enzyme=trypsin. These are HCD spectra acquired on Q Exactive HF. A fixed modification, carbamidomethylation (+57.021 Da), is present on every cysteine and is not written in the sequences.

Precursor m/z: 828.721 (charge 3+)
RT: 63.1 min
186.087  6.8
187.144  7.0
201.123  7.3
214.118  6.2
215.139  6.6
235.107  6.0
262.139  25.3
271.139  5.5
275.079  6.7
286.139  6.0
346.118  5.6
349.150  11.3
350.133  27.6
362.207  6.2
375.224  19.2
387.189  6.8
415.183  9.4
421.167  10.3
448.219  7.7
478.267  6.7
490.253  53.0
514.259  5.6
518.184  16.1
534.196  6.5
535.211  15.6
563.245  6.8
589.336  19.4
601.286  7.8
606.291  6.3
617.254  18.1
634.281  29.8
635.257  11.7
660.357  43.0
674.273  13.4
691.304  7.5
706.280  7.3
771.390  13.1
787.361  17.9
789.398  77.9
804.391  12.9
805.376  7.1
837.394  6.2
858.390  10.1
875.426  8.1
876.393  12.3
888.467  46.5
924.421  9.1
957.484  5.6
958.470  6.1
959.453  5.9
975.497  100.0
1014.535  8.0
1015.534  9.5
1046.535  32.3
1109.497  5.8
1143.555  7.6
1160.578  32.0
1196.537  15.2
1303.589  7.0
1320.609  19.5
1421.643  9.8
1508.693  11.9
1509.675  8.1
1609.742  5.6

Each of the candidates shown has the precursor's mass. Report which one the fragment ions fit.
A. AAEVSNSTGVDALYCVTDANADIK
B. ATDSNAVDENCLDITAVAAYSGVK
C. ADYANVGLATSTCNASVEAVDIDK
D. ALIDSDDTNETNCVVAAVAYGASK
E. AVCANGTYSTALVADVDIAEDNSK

The peptide is ADYANVGLATSTCNASVEAVDIDK (C).

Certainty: very high, 99%
Fragment matches: 975.50 [y9] | 789.40 [y7] | 490.25 [y4] | 888.47 [y8] | 660.36 [y6] | 1046.54 [y10] | 1160.58 [y11] | 634.28 [b6] | 350.13 [b3] | 262.14 [y2] | 1320.61 [y12] | 375.22 [y3] | 617.25 [b6-NH3] | 787.36 [b8-NH3] | 518.18 [b5-NH3] | 535.21 [b5] | 674.27 [b7-NH3] | 771.39 [y7-H2O] | 804.39 [b8] | 1508.69 [y14] | 349.15 [int. YAN] | 421.17 [b4] | 858.39 [b9-NH3] | 1421.64 [y13] | 415.18 [int. EAVD] | 875.43 [b9] | 1509.68 [b15] | 448.22 [int. YANV] | 1143.56 [y11-NH3] | 691.30 [b7] | 805.38 [y15 2+] | 1303.59 [y12-NH3] | 387.19 [int. ASVE] | 186.09 [int. AN] | 275.08 [int. CN] | 606.29 [a6] | 214.12 [int. NV] | 958.47 [b10-H2O] | 286.14 [int. AVD] | 235.11 [int. YA] | 959.45 [b10-NH3] | 1609.74 [y15] | 346.12 [int. CNA] | 957.48 [y9-H2O] | 271.14 [int. NVG]